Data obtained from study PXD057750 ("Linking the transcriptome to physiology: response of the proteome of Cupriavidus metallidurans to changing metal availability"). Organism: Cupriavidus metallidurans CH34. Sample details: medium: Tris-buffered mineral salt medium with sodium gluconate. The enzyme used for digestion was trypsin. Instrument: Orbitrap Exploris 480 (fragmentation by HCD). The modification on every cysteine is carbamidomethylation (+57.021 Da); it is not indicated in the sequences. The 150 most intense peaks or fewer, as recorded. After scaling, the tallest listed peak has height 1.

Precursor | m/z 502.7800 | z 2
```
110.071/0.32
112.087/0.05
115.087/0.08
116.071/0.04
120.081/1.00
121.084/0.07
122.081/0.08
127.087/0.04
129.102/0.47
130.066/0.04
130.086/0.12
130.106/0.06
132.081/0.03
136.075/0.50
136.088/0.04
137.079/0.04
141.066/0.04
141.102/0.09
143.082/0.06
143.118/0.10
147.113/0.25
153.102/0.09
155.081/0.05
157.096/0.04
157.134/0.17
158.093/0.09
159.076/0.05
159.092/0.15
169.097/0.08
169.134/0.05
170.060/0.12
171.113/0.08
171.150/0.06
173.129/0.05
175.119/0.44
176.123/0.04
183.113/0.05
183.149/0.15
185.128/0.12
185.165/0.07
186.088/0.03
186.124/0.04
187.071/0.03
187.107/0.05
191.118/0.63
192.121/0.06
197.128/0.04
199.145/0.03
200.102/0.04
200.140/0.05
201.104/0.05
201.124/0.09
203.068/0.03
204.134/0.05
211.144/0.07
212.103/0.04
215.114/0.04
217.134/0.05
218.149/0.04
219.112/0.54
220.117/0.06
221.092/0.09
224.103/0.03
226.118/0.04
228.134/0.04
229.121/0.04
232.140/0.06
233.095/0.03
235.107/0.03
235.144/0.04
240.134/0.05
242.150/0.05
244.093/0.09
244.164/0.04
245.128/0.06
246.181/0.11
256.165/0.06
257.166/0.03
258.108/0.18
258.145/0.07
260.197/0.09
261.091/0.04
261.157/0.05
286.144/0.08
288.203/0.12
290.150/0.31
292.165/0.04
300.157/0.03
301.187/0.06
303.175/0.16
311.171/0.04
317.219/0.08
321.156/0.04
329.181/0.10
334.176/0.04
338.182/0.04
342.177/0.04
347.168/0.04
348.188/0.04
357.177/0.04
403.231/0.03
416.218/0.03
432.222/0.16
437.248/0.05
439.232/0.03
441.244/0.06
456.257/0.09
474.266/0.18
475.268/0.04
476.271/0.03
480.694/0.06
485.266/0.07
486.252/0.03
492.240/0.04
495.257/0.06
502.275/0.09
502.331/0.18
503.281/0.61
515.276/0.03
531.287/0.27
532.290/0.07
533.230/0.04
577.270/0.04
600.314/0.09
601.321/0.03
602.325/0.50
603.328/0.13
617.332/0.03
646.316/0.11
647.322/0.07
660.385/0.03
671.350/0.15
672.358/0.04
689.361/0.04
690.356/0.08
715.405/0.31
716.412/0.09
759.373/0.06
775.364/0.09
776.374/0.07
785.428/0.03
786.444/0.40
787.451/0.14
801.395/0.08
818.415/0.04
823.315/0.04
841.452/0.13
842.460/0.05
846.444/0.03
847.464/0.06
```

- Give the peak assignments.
  175.119 y1
232.140 y2
303.175 y3
432.222 y4
531.287 y5
602.325 y6
715.405 y7
786.444 y8
219.112 b2
290.150 b3
403.231 b4
474.266 b5
158.093 y1-NH3
215.114 y2-NH3
201.104 b2-H2O
456.257 b5-H2O
191.118 a2
143.118 internal AV-CO
157.134 internal AL-CO
171.113 internal AV
185.128 internal AL
256.165 internal ALA
258.108 internal EAG
300.157 internal AVE
357.177 internal VEAG
112.087 immonium R-NH3
120.081 immonium F
121.084 immonium F M+1
176.123 y1 M+1
192.121 a2 M+1
220.117 b2 M+1
475.268 b5 M+1
532.290 y5 M+1
603.328 y6 M+1
716.412 y7 M+1
787.451 y8 M+1

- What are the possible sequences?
  1) AFALAVEAGR	0.99
Another precursor seems to contribute: YGLAYVYR (2+), giving b2 221.092, b3 334.176, y2 338.182, y3 437.248, y4 600.314, y5 671.350, y7 841.452